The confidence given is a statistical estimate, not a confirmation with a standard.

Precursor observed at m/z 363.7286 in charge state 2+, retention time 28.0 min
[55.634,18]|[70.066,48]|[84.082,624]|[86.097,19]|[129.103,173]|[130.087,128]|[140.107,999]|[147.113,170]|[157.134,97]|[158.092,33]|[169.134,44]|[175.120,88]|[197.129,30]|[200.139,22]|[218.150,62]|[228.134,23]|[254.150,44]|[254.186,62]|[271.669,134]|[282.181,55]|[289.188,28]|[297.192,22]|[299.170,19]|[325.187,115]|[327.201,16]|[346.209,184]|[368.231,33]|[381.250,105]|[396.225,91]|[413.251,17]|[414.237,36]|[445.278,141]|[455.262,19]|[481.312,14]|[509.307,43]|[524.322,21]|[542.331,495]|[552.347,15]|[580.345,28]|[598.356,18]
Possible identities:
- K(prop)PVGAAK (55%)
- (prop)-KPVGAAK (35%)
The peaks do not settle the modification site.
Source protein: Histone H1.2 (H1-2, P16403)
Location: 130-136
Precursor neutral mass: 725.443 Da
Annotation, assuming the first: 70.066 [imm. P]; 84.082 [imm. K-NH3]; 129.103 [y1-H2O]; 130.087 [y1-NH3]; 147.113 [y1]; 157.134 [a1]; 169.134 [internal PV-CO]; 197.129 [internal PV]; 200.139 [y2-H2O]; 218.150 [y2]; 228.134 [internal VGA]; 254.150 [internal PVG]; 254.186 [a2]; 271.669 [y6++]; 282.181 [b2]; 289.188 [y3]; 299.170 [internal VGAA]; 325.187 [internal PVGA]; 346.209 [y4]; 381.250 [b3]; 396.225 [internal PVGAA]; 445.278 [y5]; 481.312 [a5]; 509.307 [b5]; 542.331 [y6]; 580.345 [b6]

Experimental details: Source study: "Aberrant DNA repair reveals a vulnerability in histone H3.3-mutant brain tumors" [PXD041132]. Organism: Homo sapiens. Conditions of this sample: strain: U2OS; material: cells (histone gel bands from total extract). Enzyme: trypsin. Mass spectrometer: Q Exactive HF. Fragmentation method: HCD.